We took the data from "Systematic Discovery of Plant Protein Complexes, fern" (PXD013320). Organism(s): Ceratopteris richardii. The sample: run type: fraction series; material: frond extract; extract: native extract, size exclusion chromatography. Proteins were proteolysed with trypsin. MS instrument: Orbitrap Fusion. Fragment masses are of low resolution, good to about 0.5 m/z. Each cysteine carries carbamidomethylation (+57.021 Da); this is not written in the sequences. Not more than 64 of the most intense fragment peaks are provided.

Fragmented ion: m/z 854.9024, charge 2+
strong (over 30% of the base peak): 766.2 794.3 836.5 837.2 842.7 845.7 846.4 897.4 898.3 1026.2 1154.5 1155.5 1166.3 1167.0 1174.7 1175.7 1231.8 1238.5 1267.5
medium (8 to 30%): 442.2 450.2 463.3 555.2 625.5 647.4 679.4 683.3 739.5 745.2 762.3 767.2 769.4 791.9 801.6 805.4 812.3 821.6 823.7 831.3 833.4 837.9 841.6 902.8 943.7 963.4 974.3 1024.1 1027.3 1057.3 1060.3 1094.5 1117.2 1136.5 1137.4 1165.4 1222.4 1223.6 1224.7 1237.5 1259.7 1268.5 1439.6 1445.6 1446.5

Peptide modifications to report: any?
No modification to report.

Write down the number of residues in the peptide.
It contains 16 residues.

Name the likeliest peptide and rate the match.
PATTALQEMSNDGAFR (0.99)

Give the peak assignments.
b5 (442.2), y4 (450.2), b6 (555.2), y6 (679.4), b7 (683.3), y7 (766.2), y7 13C (767.2), b8-H2O (794.3), b8 (812.3), prec-H2O++ (845.7), y8 (897.4), y8 13C (898.3), y9 (1026.2), y9 13C (1027.3), y10-NH3 (1137.4), y10 (1154.5), y10 13C (1155.5), y11 (1267.5), y11 13C (1268.5), y13 (1439.6)